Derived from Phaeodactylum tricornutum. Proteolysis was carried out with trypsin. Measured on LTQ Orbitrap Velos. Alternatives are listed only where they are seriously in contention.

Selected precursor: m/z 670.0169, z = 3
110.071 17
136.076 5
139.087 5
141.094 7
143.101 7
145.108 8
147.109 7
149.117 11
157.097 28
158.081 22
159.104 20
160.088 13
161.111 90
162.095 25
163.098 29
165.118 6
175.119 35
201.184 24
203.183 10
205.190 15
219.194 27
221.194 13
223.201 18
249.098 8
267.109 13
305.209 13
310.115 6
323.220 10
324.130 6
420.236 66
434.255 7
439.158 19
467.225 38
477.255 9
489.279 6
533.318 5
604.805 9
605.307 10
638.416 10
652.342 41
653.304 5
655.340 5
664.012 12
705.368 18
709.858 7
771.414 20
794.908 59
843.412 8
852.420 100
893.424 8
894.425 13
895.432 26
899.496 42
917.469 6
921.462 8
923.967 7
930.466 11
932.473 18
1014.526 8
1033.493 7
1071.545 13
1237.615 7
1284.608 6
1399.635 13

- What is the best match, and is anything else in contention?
  (itraq8)-N(deam)GIDTTK(itraq8)SDYER
How sure: 99%

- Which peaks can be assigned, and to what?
  420.236	b1
794.908	y11++
652.342	y8++
467.225	y3
175.119	y1
771.414	b9++
705.368	b4
664.012	precursor-H2O+++
477.255	b2
709.858	y9++
917.469	b11++
136.076	imm(Y)

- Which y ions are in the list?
  y1, y3, y8, y9 and y11.

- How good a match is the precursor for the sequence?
  Computed m/z 670.0196, giving -4.1 ppm error.

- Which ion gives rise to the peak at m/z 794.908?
  m/z 794.908 = y11++; the last 11 residues (GIDTTKSDYER), charge 2+.